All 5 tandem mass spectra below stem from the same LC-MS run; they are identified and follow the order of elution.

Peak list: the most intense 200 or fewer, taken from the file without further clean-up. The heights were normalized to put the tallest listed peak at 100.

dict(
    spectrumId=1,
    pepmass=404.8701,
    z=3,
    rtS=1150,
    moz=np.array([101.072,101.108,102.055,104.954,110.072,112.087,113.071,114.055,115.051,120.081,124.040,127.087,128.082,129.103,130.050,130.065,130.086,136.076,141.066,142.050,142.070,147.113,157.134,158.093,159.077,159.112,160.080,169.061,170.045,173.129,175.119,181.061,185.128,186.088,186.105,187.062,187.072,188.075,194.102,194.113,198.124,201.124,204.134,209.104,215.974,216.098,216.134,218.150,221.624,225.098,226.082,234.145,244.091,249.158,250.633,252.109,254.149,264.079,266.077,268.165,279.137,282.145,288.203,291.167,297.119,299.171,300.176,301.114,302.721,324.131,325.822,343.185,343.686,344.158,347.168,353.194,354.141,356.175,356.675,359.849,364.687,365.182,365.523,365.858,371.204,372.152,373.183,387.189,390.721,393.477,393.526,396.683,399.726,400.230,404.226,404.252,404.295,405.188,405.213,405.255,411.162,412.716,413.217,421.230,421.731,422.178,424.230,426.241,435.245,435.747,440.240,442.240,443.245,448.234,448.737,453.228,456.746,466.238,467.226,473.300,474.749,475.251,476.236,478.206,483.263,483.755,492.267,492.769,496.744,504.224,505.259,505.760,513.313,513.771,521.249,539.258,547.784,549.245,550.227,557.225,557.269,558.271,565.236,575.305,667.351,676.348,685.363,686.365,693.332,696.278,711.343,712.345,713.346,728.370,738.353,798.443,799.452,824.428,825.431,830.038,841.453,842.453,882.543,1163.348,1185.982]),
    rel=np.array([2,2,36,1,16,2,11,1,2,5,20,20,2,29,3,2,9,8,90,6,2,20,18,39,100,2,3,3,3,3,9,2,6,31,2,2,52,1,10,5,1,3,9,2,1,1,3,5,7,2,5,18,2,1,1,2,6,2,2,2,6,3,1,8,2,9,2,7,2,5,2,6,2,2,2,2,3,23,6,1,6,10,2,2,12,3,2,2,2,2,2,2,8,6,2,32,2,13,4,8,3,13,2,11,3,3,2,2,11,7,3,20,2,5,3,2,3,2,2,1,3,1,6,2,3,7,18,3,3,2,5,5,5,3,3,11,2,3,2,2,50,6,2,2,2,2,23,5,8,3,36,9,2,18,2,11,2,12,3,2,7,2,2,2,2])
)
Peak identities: 101.108 is Imm-K, 102.055 is Imm-E, 110.072 is Imm-H, 129.103 is y1-H2O, 130.086 is y1-NH3, 147.113 is y1, 157.134 is internal-AL-CO, 158.093 is internal-NA-CO, 159.077 is a2, 160.080 is a2 13C, 169.061 is b2-H2O, 185.128 is internal-AL, 186.088 is internal-NA, 186.105 is y3^2, 187.072 is b2, 188.075 is b2 13C, 209.104 is internal-AH, 216.098 is internal-EN-CO, 216.134 is y2-H2O, 221.624 is y4^2, 225.098 is internal-HS, 226.082 is internal-EN-H2O, 234.145 is y2, 244.091 is internal-EN, 279.137 is y5^2, 299.171 is internal-NAL, 300.176 is internal-NAL 13C, 301.114 is b3, 324.131 is internal-DAH, 344.158 is a4, 353.194 is y3-H2O, 354.141 is b4-H2O, 356.175 is y6-NH3^2, 356.675 is y6-NH3^2 13C, 364.687 is y6^2, 371.204 is y3, 372.152 is b4, 411.162 is internal-DAHS, 412.716 is y7-NH3^2, 413.217 is y7-NH3^2 13C, 421.230 is y7^2, 421.731 is y7^2 13C, 424.230 is y4-H2O, 442.240 is y4, 443.245 is y4 13C, 448.234 is y8-NH3^2, 448.737 is y8-NH3^2 13C, 456.746 is y8^2, 467.226 is b5-H2O, 505.259 is y9-NH3^2, 505.760 is y9-NH3^2 13C, 513.771 is y9^2, 539.258 is y5-H2O, 557.269 is y5, 558.271 is y5 13C, 711.343 is y6-NH3, 712.345 is y6-NH3 13C, 713.346 is y6-NH3 13C2, 728.370 is y6, 824.428 is y7-NH3, 825.431 is y7-NH3 13C, 841.453 is y7, 842.453 is y7 13C
Hits:
  GENALK(+43.01)DAHSK (confidence 0.85)
  (+43.01)-GENALKDAHSK (confidence 0.15)
Bond coverage: 9 of 10
Protein: Keratin, type II cytoskeletal 4 (KRT4, P19013)
Protein's organism: Homo sapiens

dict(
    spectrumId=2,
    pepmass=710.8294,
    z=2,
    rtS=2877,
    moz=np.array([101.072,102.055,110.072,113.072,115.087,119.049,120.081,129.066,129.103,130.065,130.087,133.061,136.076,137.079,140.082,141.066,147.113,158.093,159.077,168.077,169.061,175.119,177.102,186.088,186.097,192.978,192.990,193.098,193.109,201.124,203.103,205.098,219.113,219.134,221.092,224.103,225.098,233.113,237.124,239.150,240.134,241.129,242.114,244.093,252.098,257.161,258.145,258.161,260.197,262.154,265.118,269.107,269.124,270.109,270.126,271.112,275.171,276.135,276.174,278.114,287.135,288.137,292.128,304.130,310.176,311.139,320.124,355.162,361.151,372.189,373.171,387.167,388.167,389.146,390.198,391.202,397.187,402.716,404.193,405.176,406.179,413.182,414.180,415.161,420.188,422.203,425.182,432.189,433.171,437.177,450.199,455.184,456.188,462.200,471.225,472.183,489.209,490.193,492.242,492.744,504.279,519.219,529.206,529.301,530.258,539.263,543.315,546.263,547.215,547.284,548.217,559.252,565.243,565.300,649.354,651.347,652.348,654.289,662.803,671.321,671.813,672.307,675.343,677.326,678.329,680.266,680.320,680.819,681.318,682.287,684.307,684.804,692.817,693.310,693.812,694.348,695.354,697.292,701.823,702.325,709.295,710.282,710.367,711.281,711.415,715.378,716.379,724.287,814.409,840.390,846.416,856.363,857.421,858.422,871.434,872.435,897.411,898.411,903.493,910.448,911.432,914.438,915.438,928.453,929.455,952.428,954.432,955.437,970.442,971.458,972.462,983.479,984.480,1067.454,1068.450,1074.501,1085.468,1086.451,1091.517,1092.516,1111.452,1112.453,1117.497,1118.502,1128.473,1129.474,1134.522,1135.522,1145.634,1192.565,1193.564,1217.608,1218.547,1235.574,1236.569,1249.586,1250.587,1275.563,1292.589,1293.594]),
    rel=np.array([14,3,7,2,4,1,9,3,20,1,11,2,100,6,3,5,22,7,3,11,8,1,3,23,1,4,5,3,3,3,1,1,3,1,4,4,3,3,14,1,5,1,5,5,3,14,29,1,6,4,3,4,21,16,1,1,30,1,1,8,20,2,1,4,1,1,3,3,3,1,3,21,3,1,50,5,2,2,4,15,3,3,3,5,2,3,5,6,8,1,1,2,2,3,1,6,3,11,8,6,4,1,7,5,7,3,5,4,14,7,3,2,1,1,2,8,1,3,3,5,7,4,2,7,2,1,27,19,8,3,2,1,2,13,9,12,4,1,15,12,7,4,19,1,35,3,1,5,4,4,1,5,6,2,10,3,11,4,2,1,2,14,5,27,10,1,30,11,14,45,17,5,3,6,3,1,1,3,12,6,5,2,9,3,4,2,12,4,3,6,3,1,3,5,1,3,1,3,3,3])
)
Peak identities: 101.072 is a1, 120.081 is Imm-F, 129.103 is y1-H2O, 130.087 is y1-NH3, 136.076 is Imm-Y, 137.079 is Imm-Y 13C, 141.066 is internal-GT-H2O, 147.113 is y1, 158.093 is a2, 159.077 is internal-GT, 168.077 is b2-H2O, 169.061 is b2-NH3, 186.088 is b2, 193.098 is internal-YG-CO, 221.092 is internal-YG, 237.124 is internal-TY-CO, 244.093 is internal-DQ, 257.161 is y2-H2O, 258.145 is y2-NH3, 265.118 is internal-TY, 269.124 is b3-H2O, 270.109 is b3-NH3, 270.126 is b3-H2O 13C, 271.112 is b3-NH3 13C, 275.171 is y2, 276.174 is y2 13C, 278.114 is internal-YGG, 287.135 is b3, 288.137 is b3 13C, 311.139 is internal-YF, 372.189 is y3-H2O, 373.171 is y3-NH3, 390.198 is y3, 391.202 is y3 13C, 420.188 is internal-FR(+0.98)D, 422.203 is a4, 425.182 is internal-GGYF, 432.189 is b4-H2O, 433.171 is b4-NH3, 450.199 is b4, 489.209 is b5-H2O, 490.193 is b5-NH3, 530.258 is y4-NH3, 547.215 is b6-NH3, 547.284 is y4, 548.217 is b6-NH3 13C, 559.252 is y9-NH3^2, 677.326 is y5-NH3, 678.329 is y5-NH3 13C, 694.348 is y5, 695.354 is y5 13C, 701.823 is prec-H2O^2, 702.325 is prec-H2O^2 13C, 840.390 is y6-NH3, 856.363 is b8-H2O, 857.421 is y6, 858.422 is y6 13C, 897.411 is y7-NH3, 898.411 is y7-NH3 13C, 914.438 is y7, 915.438 is y7 13C, 954.432 is y8-NH3, 955.437 is y8-NH3 13C, 971.458 is y8, 972.462 is y8 13C, 1117.497 is y9-NH3, 1118.502 is y9-NH3 13C, 1128.473 is b10-H2O, 1129.474 is b10-H2O 13C, 1134.522 is y9, 1135.522 is y9 13C, 1218.547 is y10-NH3, 1235.574 is y10, 1236.569 is y10 13C, 1275.563 is y11-NH3, 1292.589 is y11, 1293.594 is y11 13C
Hits:
  QGTYGGYFR(+0.98)DQK (confidence 0.90)
  QGTYGGYFRDQ(+0.98)K (confidence 0.05)
Bond coverage: 11 of 11

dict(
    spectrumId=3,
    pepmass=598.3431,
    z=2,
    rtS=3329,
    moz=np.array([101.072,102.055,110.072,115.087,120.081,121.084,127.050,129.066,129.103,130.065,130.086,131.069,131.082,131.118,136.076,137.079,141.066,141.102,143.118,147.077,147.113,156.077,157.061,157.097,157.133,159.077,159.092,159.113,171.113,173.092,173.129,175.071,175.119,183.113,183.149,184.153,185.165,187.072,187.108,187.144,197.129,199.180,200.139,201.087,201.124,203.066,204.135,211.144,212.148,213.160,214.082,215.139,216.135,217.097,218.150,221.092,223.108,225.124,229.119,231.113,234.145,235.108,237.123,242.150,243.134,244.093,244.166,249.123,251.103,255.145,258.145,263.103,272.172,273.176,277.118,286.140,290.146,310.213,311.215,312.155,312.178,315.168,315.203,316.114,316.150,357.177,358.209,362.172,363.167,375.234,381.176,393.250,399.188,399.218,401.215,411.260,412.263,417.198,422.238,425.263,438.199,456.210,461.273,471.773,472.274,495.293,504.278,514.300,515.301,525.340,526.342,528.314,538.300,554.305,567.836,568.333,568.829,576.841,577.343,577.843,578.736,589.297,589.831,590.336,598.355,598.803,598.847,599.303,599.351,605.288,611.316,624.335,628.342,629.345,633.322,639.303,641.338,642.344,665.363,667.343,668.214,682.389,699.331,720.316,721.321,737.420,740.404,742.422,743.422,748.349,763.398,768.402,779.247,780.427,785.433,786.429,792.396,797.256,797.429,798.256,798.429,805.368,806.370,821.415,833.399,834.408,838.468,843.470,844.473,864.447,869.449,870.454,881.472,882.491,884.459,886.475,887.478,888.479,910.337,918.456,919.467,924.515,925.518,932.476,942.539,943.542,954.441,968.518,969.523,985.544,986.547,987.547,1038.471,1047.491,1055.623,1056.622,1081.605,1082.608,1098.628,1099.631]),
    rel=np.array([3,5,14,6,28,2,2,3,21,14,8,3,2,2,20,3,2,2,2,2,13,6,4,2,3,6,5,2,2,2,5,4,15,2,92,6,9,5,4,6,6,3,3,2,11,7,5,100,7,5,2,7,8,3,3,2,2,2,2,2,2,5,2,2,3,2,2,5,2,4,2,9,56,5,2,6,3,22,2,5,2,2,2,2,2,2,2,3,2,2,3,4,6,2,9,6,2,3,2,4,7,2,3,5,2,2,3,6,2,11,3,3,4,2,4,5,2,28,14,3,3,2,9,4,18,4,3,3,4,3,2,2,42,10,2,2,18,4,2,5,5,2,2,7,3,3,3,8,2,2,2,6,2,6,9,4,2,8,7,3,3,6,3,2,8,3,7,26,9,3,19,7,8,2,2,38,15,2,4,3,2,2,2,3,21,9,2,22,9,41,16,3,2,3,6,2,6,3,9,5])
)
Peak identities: 102.055 is Imm-E, 173.129 is internal-VT-CO, 175.119 is y1, 183.113 is internal-VT-H2O, 183.149 is a2, 184.153 is a2 13C, 185.165 is internal-LV-CO, 201.124 is internal-VT, 211.144 is b2, 212.148 is b2 13C, 213.160 is internal-LV, 215.139 is internal-IE-CO, 225.124 is internal-IE-H2O, 243.134 is internal-IE, 255.145 is y2-NH3, 272.172 is y2, 273.176 is y2 13C, 310.213 is b3, 311.215 is b3 13C, 357.177 is internal-NIE, 358.209 is internal-VTR(+0.98), 393.250 is b4-H2O, 401.215 is y3, 411.260 is b4, 412.263 is b4 13C, 514.300 is y4, 515.301 is y4 13C, 589.831 is prec-NH3^2, 590.336 is prec-NH3^2 13C, 611.316 is y5-NH3, 628.342 is y5, 629.345 is y5 13C, 665.363 is b6-NH3, 682.389 is b6, 768.402 is y6-NH3, 785.433 is y6, 786.429 is y6 13C, 869.449 is y7-NH3, 870.454 is y7-NH3 13C, 886.475 is y7, 887.478 is y7 13C, 888.479 is y7 13C2, 924.515 is b8, 925.518 is b8 13C, 968.518 is y8-NH3, 969.523 is y8-NH3 13C, 985.544 is y8, 986.547 is y8 13C, 987.547 is y8 13C2, 1081.605 is y9-NH3, 1082.608 is y9-NH3 13C, 1098.628 is y9, 1099.631 is y9 13C
Hits:
  PLVTR(+0.98)NIEPR (confidence 0.98)
Bond coverage: 9 of 9
Protein: Actin-binding protein WASF2 (WASF2, Q9Y6W5)
Protein's organism: Homo sapiens

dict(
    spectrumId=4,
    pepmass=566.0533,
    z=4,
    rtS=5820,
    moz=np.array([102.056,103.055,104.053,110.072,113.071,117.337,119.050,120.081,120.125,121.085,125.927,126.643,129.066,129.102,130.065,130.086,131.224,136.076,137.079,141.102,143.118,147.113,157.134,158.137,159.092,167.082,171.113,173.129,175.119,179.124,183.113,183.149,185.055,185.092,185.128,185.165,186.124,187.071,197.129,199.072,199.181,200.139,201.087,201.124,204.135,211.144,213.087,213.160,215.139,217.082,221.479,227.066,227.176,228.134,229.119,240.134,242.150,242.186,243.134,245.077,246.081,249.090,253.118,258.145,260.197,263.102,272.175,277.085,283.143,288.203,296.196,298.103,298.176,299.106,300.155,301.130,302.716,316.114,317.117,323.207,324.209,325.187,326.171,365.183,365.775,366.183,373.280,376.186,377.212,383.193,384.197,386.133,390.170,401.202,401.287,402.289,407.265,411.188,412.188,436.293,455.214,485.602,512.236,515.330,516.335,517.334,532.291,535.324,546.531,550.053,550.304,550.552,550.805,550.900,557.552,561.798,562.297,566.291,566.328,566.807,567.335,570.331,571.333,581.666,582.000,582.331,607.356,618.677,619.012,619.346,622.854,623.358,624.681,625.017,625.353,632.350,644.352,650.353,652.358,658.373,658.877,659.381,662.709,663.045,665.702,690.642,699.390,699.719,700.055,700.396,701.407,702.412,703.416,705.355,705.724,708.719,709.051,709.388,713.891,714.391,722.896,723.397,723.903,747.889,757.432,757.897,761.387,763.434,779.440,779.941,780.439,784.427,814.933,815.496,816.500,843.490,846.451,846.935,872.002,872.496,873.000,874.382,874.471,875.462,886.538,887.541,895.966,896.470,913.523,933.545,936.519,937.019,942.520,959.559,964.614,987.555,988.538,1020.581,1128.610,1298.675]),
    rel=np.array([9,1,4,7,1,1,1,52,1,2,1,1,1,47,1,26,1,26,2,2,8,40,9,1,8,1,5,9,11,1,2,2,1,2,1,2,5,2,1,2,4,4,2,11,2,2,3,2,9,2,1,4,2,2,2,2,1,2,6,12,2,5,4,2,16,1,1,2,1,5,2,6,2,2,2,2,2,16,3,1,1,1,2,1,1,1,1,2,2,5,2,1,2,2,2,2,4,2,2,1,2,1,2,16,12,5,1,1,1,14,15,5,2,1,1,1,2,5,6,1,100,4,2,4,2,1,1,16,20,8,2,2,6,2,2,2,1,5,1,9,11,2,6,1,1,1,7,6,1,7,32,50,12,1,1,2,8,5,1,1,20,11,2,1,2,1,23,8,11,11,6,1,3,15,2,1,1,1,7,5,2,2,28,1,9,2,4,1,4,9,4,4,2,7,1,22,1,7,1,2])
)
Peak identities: 102.056 is Imm-E, 104.053 is Imm-M, 120.081 is Imm-F, 121.085 is Imm-F 13C, 129.102 is y1-H2O, 130.086 is y1-NH3, 136.076 is Imm-Y, 137.079 is Imm-Y 13C, 147.113 is y1, 204.135 is y3^2, 213.087 is b2-CH4SO, 242.186 is y2-H2O, 249.090 is a2, 260.197 is y2, 277.085 is b2, 300.155 is internal-LEG, 326.171 is b3-CH4SO, 390.170 is b3, 407.265 is y3, 455.214 is b4-CH4SO, 512.236 is b5-CH4SO, 550.053 is prec-CH4SO^4, 550.304 is prec-CH4SO^4 13C, 550.552 is prec-CH4SO^4 13C2, 550.805 is prec-CH4SO^4 13C3, 561.798 is prec-NH3^4, 562.297 is internal-LREY, 570.331 is y4, 571.333 is y4 13C, 581.666 is y14^3, 582.000 is y14^3 13C, 582.331 is y14^3 13C2, 622.854 is y9^2, 623.358 is y9^2 13C, 624.681 is y15^3, 625.017 is y15^3 13C, 625.353 is y15^3 13C2, 658.373 is y10^2, 658.877 is y10^2 13C, 659.381 is y10^2 13C2, 713.891 is y11-H2O^2, 714.391 is y11-H2O^2 13C, 722.896 is y11^2, 723.397 is y11^2 13C, 723.903 is y11^2 13C2, 779.440 is y12^2, 779.941 is y12^2 13C, 780.439 is y12^2 13C2, 843.490 is y13^2, 872.002 is y14^2, 872.496 is y14^2 13C, 873.000 is y14^2 13C2, 936.519 is y15^2, 937.019 is y15^2 13C
Hits:
  M(+15.99)ELEGKLEALREYLYFLK (confidence 0.99)
Bond coverage: 12 of 17
Protein: Keratin, type II cytoskeletal 78 (KRT78, Q8N1N4)
Protein's organism: Homo sapiens

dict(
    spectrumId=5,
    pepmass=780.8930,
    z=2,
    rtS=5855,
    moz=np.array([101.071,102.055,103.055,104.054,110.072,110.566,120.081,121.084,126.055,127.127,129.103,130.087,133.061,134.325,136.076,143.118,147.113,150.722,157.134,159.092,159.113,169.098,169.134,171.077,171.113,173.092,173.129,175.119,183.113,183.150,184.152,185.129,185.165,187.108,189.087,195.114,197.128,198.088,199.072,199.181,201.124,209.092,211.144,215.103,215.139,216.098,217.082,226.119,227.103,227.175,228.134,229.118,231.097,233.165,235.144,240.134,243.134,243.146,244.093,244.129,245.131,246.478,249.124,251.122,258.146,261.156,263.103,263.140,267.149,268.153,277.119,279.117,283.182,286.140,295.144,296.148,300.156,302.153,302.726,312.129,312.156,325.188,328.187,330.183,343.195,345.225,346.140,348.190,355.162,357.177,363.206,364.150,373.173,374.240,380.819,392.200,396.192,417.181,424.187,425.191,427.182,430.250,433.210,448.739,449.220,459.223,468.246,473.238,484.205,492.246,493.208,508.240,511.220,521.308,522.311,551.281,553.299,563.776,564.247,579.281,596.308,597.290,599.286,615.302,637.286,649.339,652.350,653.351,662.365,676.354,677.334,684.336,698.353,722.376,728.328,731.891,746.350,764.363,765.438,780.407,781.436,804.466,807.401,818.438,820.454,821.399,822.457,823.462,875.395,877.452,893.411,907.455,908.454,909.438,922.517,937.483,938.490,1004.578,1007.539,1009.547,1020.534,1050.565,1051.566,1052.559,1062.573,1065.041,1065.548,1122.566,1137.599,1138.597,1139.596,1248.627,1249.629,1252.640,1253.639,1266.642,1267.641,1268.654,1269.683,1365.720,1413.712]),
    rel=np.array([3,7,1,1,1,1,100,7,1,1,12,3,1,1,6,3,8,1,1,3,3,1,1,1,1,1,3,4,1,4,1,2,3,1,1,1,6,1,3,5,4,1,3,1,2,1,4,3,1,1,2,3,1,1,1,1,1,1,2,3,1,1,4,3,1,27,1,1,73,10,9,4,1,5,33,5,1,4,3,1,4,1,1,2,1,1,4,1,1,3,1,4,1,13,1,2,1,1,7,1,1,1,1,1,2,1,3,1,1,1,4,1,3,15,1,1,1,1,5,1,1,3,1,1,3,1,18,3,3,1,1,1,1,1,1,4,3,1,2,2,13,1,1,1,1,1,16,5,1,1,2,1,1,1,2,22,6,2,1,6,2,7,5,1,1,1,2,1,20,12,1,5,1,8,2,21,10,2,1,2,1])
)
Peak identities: 104.054 is Imm-M, 120.081 is Imm-F, 121.084 is Imm-F 13C, 129.103 is y1-H2O, 130.087 is y1-NH3, 143.118 is internal-GI-CO, 147.113 is y1, 171.113 is internal-GI, 173.129 is internal-SL-CO, 183.113 is internal-SL-H2O, 189.087 is internal-Q(+0.98)S-CO, 199.072 is internal-Q(+0.98)S-H2O, 201.124 is internal-SL, 217.082 is internal-Q(+0.98)S, 228.134 is internal-IN, 229.118 is internal-LD, 243.146 is y2-H2O, 244.129 is y2-NH3, 245.131 is internal-IM, 249.124 is internal-FQ(+0.98)-CO, 251.122 is internal-MF-CO, 261.156 is y2, 267.149 is a2, 268.153 is a2 13C, 277.119 is internal-FQ(+0.98), 279.117 is internal-MF, 286.140 is internal-LDG, 295.144 is b2, 296.148 is b2 13C, 302.153 is internal-GIM, 346.140 is internal-FQ(+0.98)S-H2O, 364.150 is internal-FQ(+0.98)S, 373.173 is internal-SLDG, 374.240 is y3, 392.200 is internal-IMF, 396.192 is a3, 417.181 is internal-DGIM, 424.187 is b3, 425.191 is b3 13C, 449.220 is internal-GIMF, 493.208 is b4-H2O, 511.220 is b4, 521.308 is y4, 522.311 is y4 13C, 652.350 is y5, 653.351 is y5 13C, 698.353 is y12-H2O^2, 765.438 is y6, 822.457 is y7, 823.462 is y7 13C, 909.438 is b8, 937.483 is y8, 938.490 is y8 13C, 1050.565 is y9, 1051.566 is y9 13C, 1137.599 is y10, 1138.597 is y10 13C, 1139.596 is y10 13C2, 1248.627 is y11-H2O, 1249.629 is y11-H2O 13C, 1266.642 is y11, 1267.641 is y11 13C, 1268.654 is y11 13C2, 1413.712 is y12
Hits:
  FFQ(+0.98)SLDGIMFINK (confidence 0.99)
Bond coverage: 12 of 12
Protein: Serine protease inhibitor Kazal-type 5 (SPINK5, Q9NQ38)
Protein's organism: Homo sapiens

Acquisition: Organism of origin: Homo sapiens. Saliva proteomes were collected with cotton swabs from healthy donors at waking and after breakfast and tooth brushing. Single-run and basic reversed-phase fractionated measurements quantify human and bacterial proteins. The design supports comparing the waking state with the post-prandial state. Sample details: material: saliva; clinical group: healthy; fraction: 2. Peptides were generated by digestion with trypsin. Fragmentation method: HCD.